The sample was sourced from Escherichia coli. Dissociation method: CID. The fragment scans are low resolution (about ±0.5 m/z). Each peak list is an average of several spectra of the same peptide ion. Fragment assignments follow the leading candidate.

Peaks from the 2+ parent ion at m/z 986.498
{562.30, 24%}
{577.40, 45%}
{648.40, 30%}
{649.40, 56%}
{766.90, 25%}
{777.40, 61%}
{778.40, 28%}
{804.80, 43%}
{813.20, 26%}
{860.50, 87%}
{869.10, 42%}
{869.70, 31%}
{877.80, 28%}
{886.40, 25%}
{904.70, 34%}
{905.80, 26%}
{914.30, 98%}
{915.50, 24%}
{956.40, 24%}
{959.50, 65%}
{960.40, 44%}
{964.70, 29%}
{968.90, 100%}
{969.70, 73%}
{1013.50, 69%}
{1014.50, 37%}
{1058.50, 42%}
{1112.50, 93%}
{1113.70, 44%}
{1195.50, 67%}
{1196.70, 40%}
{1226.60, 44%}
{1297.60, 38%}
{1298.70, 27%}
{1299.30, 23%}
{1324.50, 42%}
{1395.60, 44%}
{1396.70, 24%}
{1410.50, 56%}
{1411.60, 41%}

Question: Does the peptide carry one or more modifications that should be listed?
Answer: Yes, it carries cyclisation to pyroglutamate on Q1.

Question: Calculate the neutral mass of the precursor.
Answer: Take the m/z, subtract 1.00728, multiply what remains by 2, and you get 1970.981 Da.

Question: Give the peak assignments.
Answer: {"562.30": "y5+", "860.50": "y8+ +NAL", "959.50": "y9+ +V", "1058.50": "y10+ +V", "1195.50": "y11+ +H", "1324.50": "y12+ +E", "1395.60": "y13+ +A", "766.90": "y14++ +H", "577.40": "b5+", "648.40": "b6+ +A", "777.40": "b7+ +E", "914.30": "b8+ +H", "1013.50": "b9+ +V", "1112.50": "b10+ +V", "1226.60": "b11+ +N", "1297.60": "b12+ +A", "649.40": "b12++", "1410.50": "b13+ +L", "877.80": "b16++ +NTE", "886.40": "a8+", "778.40": "b7+ iso1", "960.40": "y9+ iso1", "1014.50": "b9+ iso1", "1113.70": "b10+ iso1", "1196.70": "y11+ iso1", "1298.70": "b12+ iso1", "1396.70": "y13+ iso1", "1411.60": "b13+ iso1"}

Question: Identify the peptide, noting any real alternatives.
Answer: Q(-17.03)VTQHAEHVVNALNTEAK
How sure: firm, 99%

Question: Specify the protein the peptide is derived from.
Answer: L-arabinose isomerase (araA, P08202), residues 26 to 43.

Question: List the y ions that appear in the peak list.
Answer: y5, y8, y9, y10, y11, y12, y13 and y14.

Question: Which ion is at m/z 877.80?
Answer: The ion observed at m/z 877.80 is b16++. It represents the first 16 residues (QVTQHAEHVVNALNTE), charge 2+.